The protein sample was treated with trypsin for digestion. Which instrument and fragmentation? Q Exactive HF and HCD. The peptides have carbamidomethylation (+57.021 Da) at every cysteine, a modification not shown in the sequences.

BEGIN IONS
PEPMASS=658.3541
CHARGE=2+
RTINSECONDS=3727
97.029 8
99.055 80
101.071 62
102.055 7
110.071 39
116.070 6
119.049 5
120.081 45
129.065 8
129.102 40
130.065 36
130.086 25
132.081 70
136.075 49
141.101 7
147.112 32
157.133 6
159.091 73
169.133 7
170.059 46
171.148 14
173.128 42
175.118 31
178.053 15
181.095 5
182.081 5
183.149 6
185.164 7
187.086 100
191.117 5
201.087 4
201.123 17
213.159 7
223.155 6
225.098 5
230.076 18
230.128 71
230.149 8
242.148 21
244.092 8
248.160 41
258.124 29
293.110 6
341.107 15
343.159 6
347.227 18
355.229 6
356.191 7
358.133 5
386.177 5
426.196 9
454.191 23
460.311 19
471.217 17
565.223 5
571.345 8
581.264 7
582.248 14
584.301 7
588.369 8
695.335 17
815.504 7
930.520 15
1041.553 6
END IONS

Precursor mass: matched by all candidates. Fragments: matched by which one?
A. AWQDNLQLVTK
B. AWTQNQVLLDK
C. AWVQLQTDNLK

Choice A, AWQDNLQLVTK. b and y ions matched: 9 for A, 2 for B and 2 for C.

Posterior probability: 98%
Ions assigned:
ion	m/z
W immonium	159.091
a2	230.128
Q immonium	101.071
y2	248.160
y1-H2O	129.102
y1	147.112
b2	258.124
y1-NH3	130.086
y4	460.311
y3	347.227
int. QDNL	471.217
y8	930.520
y5	588.369
y5-NH3	571.345
y2-H2O	230.149
int. NLQ	356.191
y7	815.504
int. DNL	343.159
y9-NH3	1041.553
int. QDN	358.133
b3	386.177